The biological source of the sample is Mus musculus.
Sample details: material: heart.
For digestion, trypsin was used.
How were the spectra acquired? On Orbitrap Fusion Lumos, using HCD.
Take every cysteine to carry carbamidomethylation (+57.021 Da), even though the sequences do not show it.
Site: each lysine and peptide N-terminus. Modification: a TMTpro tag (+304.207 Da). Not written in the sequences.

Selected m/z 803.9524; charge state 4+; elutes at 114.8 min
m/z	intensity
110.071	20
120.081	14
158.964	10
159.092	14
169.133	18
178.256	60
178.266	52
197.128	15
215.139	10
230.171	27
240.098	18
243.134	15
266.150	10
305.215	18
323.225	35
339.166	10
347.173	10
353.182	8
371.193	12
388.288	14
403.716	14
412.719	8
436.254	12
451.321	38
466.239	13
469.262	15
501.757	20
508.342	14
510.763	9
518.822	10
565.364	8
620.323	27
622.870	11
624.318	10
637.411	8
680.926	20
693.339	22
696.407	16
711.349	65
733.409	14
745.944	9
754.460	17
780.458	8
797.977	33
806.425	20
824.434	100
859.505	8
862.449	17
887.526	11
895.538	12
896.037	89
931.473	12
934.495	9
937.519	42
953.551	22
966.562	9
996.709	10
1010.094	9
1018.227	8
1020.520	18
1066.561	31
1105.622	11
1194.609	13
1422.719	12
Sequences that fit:
  MGMSIIEQLDPVSFSNYLKK, probability 0.99
Elemental formula: C127[13C]21H241N27[15N]6O40S2; Monoisotopic mass: 3211.7807 Da; Precursor error: -0.1 ppm; Species: Mus musculus; Stretches of unproven order: G2-M3, P11-V12, N16-Y17, L18-K19
Assignments:
  120.081 immonium F
  169.133 int PV-28
  197.128 int PV
  215.139 int IE-28
  243.134 int IE
  305.215 whole tag
  353.182 int IEQ-18
  371.193 int IEQ
  436.254 b1
  451.321 y1
  624.318 b3
  637.411 y5^2
  680.926 y6^2
  693.339 b4-18
  711.349 b4
  745.944 y7-17^2
  754.460 y7^2
  797.977 y8^2
  806.425 b5-18
  824.434 b5
  887.526 y10-17^2
  896.037 y10^2
  937.519 b6
  953.551 y11^2
  996.709 y3
  1010.094 y12^2
  1066.561 b7
  1194.609 b8
  1422.719 b10